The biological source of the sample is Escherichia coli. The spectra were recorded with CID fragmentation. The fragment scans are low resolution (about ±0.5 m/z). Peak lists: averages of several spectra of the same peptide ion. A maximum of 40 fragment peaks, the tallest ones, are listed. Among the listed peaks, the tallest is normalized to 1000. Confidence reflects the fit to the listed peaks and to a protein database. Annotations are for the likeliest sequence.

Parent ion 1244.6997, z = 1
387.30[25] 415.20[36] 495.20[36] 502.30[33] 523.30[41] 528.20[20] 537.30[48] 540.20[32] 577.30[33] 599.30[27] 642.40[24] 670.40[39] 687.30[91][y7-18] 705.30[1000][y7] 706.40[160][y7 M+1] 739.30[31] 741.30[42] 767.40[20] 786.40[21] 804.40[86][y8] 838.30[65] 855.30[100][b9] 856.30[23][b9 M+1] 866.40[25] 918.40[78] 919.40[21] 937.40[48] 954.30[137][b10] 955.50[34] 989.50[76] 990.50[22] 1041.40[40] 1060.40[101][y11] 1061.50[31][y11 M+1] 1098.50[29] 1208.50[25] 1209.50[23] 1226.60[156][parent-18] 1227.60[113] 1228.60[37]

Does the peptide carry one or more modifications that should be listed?
The answer is no.

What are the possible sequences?
#1 IAAANVPAFVSGK, 0.99

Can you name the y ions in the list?
y7, y8 and y11.

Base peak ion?
Identity of m/z 705.30: y7 - the last 7 residues (PAFVSGK), charge 1+.

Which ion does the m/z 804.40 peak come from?
Peak m/z 804.40 -> y8: the last 8 residues (VPAFVSGK), charge 1+.

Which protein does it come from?
DNA-binding protein HU-alpha (hupA, P0ACF0), residues 71 to 83.